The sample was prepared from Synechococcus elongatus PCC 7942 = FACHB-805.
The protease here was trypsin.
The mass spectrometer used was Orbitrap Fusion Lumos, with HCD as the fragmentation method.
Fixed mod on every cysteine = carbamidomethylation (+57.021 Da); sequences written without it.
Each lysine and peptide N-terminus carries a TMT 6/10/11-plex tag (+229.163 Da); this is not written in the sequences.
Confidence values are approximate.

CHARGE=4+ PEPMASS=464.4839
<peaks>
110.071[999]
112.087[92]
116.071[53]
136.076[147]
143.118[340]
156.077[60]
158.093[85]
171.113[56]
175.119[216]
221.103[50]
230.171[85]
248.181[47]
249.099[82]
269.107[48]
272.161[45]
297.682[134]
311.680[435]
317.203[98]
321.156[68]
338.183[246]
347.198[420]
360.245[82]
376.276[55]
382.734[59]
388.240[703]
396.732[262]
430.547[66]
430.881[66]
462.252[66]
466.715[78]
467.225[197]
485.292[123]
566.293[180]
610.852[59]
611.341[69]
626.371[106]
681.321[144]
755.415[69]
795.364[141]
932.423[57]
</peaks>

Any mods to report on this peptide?
No, there is none to report.

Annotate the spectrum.
ion	m/z
y1 +R	175.119
y2 +Y	338.183
y3 +E	467.225
y4 +V	566.293
y5 +D	681.321
y6 +N	795.364
y7 +H	932.423
y7(2+)	466.715
b1 +S	317.203
b2 +A	388.240
b3 +P	485.292
b4(2+) +H	311.680
b5(2+) +A	347.198
b6(2+) +V	396.732
b7(2+) +M	462.252
b10(3+) +HND	430.547
y1-NH3	158.093
y2-NH3	321.156
a2	360.245
internal AV-CO	143.118
internal AV	171.113
internal MH	269.107
imm. H	110.071
imm. R-NH3	112.087
imm. Y	136.076
tag ion	230.171
b10(3+) iso1	430.881

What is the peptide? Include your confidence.
SAPHAVMHNDVEYR
Conf.: 0.99
Not ruled out: none

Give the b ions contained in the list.
b1, b2, b3, b4, b5, b6, b7 and b10.

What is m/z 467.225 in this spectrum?
m/z 467.225 corresponds to y3, i.e. the last 3 residues (EYR), charge 1+.